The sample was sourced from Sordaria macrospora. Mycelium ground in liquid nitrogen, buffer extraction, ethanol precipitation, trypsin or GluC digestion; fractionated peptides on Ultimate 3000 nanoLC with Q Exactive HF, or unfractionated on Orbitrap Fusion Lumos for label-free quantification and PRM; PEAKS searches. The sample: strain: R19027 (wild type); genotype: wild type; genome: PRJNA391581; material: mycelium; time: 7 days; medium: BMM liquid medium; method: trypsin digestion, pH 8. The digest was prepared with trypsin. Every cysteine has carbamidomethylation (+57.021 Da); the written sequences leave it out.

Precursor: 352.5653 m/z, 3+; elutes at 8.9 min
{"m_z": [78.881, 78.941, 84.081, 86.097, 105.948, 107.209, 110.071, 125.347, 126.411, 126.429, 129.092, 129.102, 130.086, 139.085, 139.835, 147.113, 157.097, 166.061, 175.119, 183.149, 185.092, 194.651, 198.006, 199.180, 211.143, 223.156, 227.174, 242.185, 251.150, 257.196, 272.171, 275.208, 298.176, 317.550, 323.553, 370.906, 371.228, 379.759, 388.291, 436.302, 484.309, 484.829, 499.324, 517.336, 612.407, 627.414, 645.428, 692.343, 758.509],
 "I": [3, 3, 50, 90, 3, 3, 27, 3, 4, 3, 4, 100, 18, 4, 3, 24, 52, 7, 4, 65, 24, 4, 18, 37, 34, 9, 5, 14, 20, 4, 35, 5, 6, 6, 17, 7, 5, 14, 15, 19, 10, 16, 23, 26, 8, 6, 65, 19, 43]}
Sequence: SPIIKELKK
Confidence: 0.99
Could also be: nothing close
PTMs: none; Molecular formula: C49H90N12O13; Theoretical neutral mass: 1054.6750 Da; Error: -0.9 ppm; Backbone bonds with an ion: 8 of 8; Neutral mass: 1054.674 Da
Ion assignments:
  129.102 y1-H2O
  86.097 immonium L/I
  645.428 y5
  183.149 int PI-CO
  157.097 a2
  84.081 immonium K-NH3
  758.509 y6
  199.180 int II-CO
  211.143 int PI
  517.336 y4
  185.092 b2
  147.113 y1
  499.324 y4-H2O
  436.302 y7²⁺
  130.086 y1-NH3
  323.553 y8³⁺
  484.829 y8²⁺
  388.291 y3
  242.185 int IK
  379.759 y6²⁺
  484.309 int IIKE
  627.414 y5-H2O
  298.176 b3
  275.208 y2
  371.228 int IKE
  227.174 int II
  257.196 y2-H2O
  194.651 y3²⁺